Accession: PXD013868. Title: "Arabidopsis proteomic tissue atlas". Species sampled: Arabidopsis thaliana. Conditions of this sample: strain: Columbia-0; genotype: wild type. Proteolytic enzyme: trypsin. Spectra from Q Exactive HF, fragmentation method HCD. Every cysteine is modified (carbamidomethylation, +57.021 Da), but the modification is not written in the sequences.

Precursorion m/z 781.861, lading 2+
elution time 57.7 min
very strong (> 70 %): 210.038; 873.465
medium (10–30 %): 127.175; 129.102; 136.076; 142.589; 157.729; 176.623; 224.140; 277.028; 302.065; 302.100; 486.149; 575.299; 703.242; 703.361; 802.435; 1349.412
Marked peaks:
575.299 → y_5
703.361 → y_6 +Q
802.435 → y_7 +V
873.465 → y_8 +A
302.100 → b_3 +EDG
129.102 → y_1-H2O
486.149 → b_5-H2O
Best candidate: EDGSDSVAVQLADEK
Estimated confidence: fairly confident
Molecular formula: C63H103N17O29
Calculated mass: 1561.7108 Da
Matched intensity: 46%
Measured neutral mass: 1561.707 Da
Residues the ladder does not order: E1-G3, S4-V7, L11-K15